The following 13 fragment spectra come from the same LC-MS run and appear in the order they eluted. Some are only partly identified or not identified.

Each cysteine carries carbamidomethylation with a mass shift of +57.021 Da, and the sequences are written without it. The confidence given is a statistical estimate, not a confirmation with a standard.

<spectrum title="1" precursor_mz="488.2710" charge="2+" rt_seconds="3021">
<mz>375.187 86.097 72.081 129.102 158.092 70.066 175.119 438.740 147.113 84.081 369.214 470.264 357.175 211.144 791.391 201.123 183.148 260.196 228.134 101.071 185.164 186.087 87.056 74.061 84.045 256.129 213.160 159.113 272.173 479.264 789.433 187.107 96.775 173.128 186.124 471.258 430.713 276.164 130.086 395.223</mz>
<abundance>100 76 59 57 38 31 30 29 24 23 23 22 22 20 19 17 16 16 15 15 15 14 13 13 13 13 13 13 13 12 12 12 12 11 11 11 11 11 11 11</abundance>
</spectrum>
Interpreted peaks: immonium V = 72.081, immonium K-NH3 = 84.081, immonium L/I = 86.097, immonium N = 87.056, y1-NH3 = 158.092, a2 = 159.113, y1 = 175.119, b2 = 187.107, y6^2 = 395.223, y7^2 = 438.740, parent-H2O^2 = 479.264, y6 = 789.433
Suggested sequence: VSCVLNKR - 80%

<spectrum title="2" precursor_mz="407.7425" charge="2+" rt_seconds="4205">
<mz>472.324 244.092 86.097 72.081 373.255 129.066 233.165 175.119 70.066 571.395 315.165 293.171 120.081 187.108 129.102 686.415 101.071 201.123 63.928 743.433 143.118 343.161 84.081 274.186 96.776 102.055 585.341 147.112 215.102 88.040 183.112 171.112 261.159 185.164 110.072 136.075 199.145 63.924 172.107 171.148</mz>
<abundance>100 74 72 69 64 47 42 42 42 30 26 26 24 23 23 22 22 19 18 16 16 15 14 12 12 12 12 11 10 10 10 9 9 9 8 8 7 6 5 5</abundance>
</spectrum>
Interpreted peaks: immonium V = 72.081, immonium D = 88.040, a2 = 101.071, b2 = 129.066, internal VV-CO = 171.148, y1 = 175.119, internal DV-CO = 187.108, internal VV = 199.145, internal DV = 215.102, b3 = 244.092, y2 = 274.186, a4 = 315.165, b4 = 343.161, y3 = 373.255, y4 = 472.324, y5 = 571.395, y6 = 686.415, y7 = 743.433
Suggested sequence: AGDVVVVR - 99%
Mods: none
Backbone bonds with an ion: 7 of 7
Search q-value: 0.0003

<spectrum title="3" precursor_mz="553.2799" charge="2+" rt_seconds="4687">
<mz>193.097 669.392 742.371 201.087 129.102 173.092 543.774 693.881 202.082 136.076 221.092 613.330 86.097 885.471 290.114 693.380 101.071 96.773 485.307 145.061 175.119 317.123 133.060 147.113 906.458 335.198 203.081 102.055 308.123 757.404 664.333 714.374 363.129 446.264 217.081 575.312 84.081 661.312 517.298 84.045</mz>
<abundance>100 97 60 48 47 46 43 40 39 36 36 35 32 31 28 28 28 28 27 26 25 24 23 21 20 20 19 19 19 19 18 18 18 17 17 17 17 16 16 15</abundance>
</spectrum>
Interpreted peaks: immonium E-H2O = 84.045, immonium K-NH3 = 84.081, immonium L/I = 86.097, immonium Q = 101.071, immonium E = 102.055, y1-H2O = 129.102, immonium Y = 136.076, y1 = 147.113, a2 = 193.097, b2-H2O = 203.081, b2 = 221.092, b3-H2O = 290.114, b3 = 308.123, y6^2 = 335.198, y4 = 485.307, y6 = 669.392, y8 = 885.471
Suggested sequence: GYSEPSPIQK - 99%
Mods: none
Backbone bonds with an ion: 5 of 9
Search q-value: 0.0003

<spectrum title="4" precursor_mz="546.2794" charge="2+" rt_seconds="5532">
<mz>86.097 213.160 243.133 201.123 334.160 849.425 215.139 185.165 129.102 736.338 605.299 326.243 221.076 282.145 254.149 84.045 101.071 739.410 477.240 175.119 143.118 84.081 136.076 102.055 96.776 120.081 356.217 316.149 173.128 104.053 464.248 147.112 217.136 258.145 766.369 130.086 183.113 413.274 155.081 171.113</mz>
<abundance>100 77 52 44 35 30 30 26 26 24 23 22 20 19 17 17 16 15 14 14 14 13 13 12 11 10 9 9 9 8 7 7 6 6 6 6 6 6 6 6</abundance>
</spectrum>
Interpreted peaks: immonium E-H2O = 84.045, immonium L/I = 86.097, immonium Q = 101.071, immonium E = 102.055, immonium M = 104.053, y1 = 175.119, a2 = 215.139, b2 = 243.133, b3 = 356.217, y4 = 477.240, y5 = 605.299, y6 = 736.338, y7 = 849.425
Suggested sequence: LELMQSSQR - 99%
Mods: none
Backbone bonds with an ion: 5 of 8
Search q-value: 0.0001

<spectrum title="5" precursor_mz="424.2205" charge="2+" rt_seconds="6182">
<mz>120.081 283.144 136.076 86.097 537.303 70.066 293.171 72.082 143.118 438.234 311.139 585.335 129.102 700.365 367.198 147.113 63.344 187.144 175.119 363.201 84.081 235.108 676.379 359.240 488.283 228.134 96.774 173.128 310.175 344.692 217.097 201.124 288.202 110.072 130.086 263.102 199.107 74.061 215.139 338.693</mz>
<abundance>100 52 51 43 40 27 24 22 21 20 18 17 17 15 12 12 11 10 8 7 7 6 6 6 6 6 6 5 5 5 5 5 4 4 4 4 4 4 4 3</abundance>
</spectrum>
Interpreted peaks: immonium P = 70.066, immonium L/I = 86.097, immonium F = 120.081, y1 = 175.119, a2 = 235.108, b2 = 263.102, y2 = 288.202, y5^2 = 293.171, y3 = 359.240, y4 = 488.283, y5 = 585.335, y6 = 700.365
Suggested sequence: FDPEAIR - 99%
Mods: none
Backbone bonds with an ion: 6 of 6
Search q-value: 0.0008

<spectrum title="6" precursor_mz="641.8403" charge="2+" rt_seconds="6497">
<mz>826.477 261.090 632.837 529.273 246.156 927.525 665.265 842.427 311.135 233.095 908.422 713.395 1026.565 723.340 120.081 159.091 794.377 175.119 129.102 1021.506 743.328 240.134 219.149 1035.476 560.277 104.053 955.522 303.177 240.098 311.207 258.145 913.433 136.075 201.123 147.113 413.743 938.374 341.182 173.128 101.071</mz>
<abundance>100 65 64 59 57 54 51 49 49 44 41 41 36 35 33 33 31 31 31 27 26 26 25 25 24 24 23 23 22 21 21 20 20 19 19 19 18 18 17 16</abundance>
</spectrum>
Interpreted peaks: a1 = 101.071, y1 = 175.119, b2-NH3 = 240.098, y2 = 246.156, b3-NH3 = 311.135, y5 = 529.273, parent-H2O^2 = 632.837, y7 = 713.395, y8 = 842.427, y9 = 955.522, y10 = 1026.565
Suggested sequence: QQALEALPADAR - 99%
Mods: none
Backbone bonds with an ion: 7 of 11
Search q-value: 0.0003

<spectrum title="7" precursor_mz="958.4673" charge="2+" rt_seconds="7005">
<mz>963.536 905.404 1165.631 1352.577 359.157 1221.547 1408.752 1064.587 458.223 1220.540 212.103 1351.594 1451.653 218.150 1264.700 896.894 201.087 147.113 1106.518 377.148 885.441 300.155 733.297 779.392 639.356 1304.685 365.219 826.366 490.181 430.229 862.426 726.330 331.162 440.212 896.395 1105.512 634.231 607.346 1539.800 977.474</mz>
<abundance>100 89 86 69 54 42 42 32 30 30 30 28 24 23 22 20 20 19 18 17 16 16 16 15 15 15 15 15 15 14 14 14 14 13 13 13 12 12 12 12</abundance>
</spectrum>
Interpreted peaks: y1 = 147.113, y2 = 218.150, internal TTP = 300.155, b4 = 377.148, b5-H2O = 490.181, b7-H2O = 634.231, y6 = 639.356, b8-H2O = 733.297, y9 = 963.536, y10 = 1064.587, y11 = 1165.631, y12 = 1264.700, y14 = 1408.752, y15 = 1539.800
Suggested sequence: GSMTMGSVTTPVQGNLHAK - 99%
Mods: none
Backbone bonds with an ion: 9 of 18
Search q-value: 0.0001

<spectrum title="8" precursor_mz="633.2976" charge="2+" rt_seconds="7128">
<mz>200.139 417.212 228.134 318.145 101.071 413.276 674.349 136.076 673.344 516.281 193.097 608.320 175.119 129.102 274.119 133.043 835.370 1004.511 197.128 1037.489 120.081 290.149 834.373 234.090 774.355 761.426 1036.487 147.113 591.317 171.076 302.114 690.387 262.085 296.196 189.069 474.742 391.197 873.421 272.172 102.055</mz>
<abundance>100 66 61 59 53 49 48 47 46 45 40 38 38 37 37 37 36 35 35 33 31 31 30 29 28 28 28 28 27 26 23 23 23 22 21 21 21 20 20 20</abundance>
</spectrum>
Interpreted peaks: immonium E = 102.055, y1-H2O = 129.102, a1 = 133.043, y1 = 147.113, a2 = 234.090, b2 = 262.085, y5 = 591.317, y6 = 690.387, y7 = 761.426, y9 = 1004.511
Suggested sequence: CTNEAVMEALK - 99%
Mods: only the fixed ones
Backbone bonds with an ion: 5 of 10
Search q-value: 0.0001

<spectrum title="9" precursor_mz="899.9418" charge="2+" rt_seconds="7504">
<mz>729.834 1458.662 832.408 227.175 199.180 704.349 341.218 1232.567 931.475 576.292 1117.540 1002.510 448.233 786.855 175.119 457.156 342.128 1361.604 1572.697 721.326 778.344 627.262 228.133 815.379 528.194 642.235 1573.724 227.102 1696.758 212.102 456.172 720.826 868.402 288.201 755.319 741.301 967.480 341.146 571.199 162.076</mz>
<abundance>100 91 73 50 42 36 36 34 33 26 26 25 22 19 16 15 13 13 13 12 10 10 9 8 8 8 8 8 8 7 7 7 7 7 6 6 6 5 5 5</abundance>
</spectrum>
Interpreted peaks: y1 = 175.119, a2 = 199.180, internal NP = 212.102, internal PE = 227.102, b2 = 227.175, internal LN = 228.133, y2 = 288.201, internal NPE = 341.146, b3 = 341.218, internal PED = 342.128, y3 = 448.233, internal NPED = 456.172, internal PEDD = 457.156, internal PEDDA = 528.194, y4 = 576.292, internal PEDDAV = 627.262, y5 = 704.349, y12-H2O^2 = 720.826, y12-NH3^2 = 721.326, y12^2 = 729.834, y13-NH3^2 = 778.344, y13^2 = 786.855, y6-NH3 = 815.379, y6 = 832.408, b8 = 868.402, y7 = 931.475, b9 = 967.480, y8 = 1002.510, y9 = 1117.540, y10 = 1232.567, y11 = 1361.604, y12 = 1458.662, y13 = 1572.697
Suggested sequence: LLNPEDDAVQQQCLR - 99%
Mods: only the fixed ones
Backbone bonds with an ion: 13 of 14
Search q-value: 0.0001

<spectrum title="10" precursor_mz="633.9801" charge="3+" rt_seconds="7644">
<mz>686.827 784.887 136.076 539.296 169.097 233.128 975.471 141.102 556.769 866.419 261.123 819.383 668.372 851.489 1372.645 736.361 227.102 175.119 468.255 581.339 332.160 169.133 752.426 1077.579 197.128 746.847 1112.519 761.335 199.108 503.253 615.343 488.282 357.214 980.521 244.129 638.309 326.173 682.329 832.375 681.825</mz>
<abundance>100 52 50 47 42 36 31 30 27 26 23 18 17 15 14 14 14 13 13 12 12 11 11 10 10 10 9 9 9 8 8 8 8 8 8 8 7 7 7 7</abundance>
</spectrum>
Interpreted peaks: immonium Y = 136.076, a2 = 141.102, b2 = 169.097, internal PV-CO = 169.133, y1 = 175.119, internal PV = 197.128, internal PY-CO = 233.128, internal GVS = 244.129, internal PY = 261.123, b3 = 332.160, y10^2 = 556.769, y12^2 = 686.827, y13^2 = 736.361, y14^2 = 784.887, y7 = 819.383, y15^2 = 866.419, y9 = 975.471, y12 = 1372.645
Suggested sequence: APYPVPYHGVSEEDALR - 98%
Mods: none
Backbone bonds with an ion: 8 of 16
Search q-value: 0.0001

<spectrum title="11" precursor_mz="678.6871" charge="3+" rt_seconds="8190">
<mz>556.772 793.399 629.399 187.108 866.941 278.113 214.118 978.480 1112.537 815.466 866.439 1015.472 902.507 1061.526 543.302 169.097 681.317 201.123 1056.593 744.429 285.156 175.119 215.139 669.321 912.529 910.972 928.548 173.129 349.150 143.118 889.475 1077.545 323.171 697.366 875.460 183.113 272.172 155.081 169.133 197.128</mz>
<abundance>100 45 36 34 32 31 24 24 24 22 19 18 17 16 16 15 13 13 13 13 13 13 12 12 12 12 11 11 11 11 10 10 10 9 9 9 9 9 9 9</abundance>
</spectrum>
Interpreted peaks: y2-NH3 = 187.108, b2 = 214.118, b3 = 285.156, y6 = 629.399, y14^2 = 697.366, y7 = 744.429, y8 = 815.466, y17-H2O^2 = 866.439, y17-NH3^2 = 866.941, y17^2 = 875.460, y18^2 = 910.972, y9 = 928.548, y11 = 1056.593
Suggested sequence: VNAEQVSSYGALADPSLKGK - 90%
Mods: none
Backbone bonds with an ion: 8 of 19
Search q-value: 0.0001

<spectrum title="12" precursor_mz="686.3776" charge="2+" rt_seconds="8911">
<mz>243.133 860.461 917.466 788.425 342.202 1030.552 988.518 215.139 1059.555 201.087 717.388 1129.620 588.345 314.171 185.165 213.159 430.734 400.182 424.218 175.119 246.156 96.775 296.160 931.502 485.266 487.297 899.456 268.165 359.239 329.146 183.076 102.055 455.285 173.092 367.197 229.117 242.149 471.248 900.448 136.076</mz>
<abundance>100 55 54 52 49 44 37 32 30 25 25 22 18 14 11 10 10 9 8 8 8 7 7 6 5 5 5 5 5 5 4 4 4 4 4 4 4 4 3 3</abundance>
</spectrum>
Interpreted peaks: immonium E = 102.055, y1 = 175.119, internal VL-CO = 185.165, internal VL = 213.159, a2 = 215.139, internal EV = 229.117, internal QL = 242.149, b2 = 243.133, y2 = 246.156, b3 = 342.202, y3 = 359.239, b4 = 455.285, y4 = 487.297, y5 = 588.345, y6 = 717.388, y7 = 788.425, y8-H2O = 899.456, y8-NH3 = 900.448, y8 = 917.466, y9 = 1030.552, y10 = 1129.620
Suggested sequence: LEVLEAETQLAR - 99%
Mods: none
Backbone bonds with an ion: 10 of 11
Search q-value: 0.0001
Another precursor seems to contribute: EAIAGAPLQEAFR, charge 2, m/z 686.86; its peaks: b2 = 201.087, b3 = 314.171, y7 = 860.461, y8 = 931.502, y9 = 988.518, y10 = 1059.555

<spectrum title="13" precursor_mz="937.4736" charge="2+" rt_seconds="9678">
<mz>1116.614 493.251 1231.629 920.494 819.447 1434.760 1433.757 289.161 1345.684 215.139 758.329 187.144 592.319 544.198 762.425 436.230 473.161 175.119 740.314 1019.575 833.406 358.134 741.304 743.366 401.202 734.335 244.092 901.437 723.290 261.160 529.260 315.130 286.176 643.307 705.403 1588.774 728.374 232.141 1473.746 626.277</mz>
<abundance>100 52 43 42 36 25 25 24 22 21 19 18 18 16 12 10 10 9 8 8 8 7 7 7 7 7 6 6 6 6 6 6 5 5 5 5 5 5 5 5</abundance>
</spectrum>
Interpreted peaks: y1 = 175.119, a2 = 187.144, b2 = 215.139, y2 = 232.141, internal DQ = 244.092, b3 = 286.176, y3 = 289.161, internal ADQ = 315.130, internal DQN = 358.134, b4 = 401.202, y4 = 436.230, internal DQND = 473.161, y5 = 493.251, b5 = 529.260, y6 = 592.319, b6-NH3 = 626.277, b6 = 643.307, y7 = 705.403, y15-H2O^2 = 728.374, b7-H2O = 740.314, b7-NH3 = 741.304, b7 = 758.329, y8 = 762.425, y9 = 819.447, y10 = 920.494, y12 = 1116.614, y14 = 1345.684, y15 = 1473.746, y16 = 1588.774
Suggested sequence: TLADQNDPVTGGLVGFGGR - 99%
Mods: none
Backbone bonds with an ion: 16 of 18
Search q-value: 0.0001

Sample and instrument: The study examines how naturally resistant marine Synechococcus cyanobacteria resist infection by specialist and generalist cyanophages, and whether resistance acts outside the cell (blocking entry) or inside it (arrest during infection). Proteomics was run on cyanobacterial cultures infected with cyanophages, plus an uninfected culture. Sample conditions: organism: Synechococcus; treatment: cyanophage infection. Protein digestion was performed with trypsin. Which instrument and fragmentation? Q Exactive and HCD.